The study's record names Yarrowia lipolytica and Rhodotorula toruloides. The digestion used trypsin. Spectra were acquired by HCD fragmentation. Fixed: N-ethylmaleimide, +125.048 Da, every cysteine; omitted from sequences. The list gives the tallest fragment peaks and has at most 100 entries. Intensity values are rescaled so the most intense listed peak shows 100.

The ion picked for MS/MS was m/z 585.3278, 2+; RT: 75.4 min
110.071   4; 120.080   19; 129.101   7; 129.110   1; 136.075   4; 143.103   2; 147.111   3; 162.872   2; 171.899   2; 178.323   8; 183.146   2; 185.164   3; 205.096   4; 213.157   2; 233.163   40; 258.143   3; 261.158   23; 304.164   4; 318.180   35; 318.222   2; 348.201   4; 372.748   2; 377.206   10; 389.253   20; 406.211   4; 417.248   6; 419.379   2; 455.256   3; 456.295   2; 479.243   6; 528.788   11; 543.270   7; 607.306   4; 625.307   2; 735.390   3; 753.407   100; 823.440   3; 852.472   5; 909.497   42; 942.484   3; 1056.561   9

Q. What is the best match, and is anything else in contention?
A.
- LFGVPLHMQK 99%

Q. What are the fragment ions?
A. 753.407 = y6+ | 909.497 = y8+ | 233.163 = a2+ | 318.180 = b3+ | 261.158 = b2+ | 389.253 = a4+ | 120.080 = imm(F) | 528.788 = y9++ | 377.206 = y6++ | 1056.561 = y9+ | 129.101 = y1-H2O+ | 543.270 = y4+ | 417.248 = b4+ | 479.243 = internal PLHM | 852.472 = y7+ | 110.071 = imm(H) | 205.096 = internal FG | 348.201 = internal PLH | 406.211 = y3+ | 304.164 = internal FGV | 147.111 = y1+ | 258.143 = y2-NH3+ | 455.256 = y8++